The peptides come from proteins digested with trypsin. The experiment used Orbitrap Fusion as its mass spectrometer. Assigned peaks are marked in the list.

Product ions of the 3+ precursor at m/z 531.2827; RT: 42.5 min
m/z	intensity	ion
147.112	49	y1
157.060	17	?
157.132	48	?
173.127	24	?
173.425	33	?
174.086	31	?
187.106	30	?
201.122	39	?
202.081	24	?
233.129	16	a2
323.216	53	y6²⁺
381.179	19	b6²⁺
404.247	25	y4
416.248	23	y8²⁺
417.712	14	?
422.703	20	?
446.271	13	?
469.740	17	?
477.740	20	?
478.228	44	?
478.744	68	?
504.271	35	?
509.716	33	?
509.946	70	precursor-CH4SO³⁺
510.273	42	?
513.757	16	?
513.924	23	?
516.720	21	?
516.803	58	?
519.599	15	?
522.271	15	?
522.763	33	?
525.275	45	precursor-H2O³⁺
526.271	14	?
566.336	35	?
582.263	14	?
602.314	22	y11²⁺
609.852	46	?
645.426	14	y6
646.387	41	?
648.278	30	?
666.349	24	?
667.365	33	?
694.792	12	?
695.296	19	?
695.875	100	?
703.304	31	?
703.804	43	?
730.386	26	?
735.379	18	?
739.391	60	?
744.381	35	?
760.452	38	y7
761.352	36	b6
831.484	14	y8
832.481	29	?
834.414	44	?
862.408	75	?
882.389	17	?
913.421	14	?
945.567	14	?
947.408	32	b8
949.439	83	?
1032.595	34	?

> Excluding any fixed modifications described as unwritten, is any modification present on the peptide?
Yes. Modification list: oxidation on M1.

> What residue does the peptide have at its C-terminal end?
K, that is, lysine.

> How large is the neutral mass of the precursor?
Applying (m/z − 1.00728) × 3 yields 1590.826 Da.

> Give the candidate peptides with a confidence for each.
1) M(ox)LKENEADLKGTVK	99%

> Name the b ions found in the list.
b6 and b8.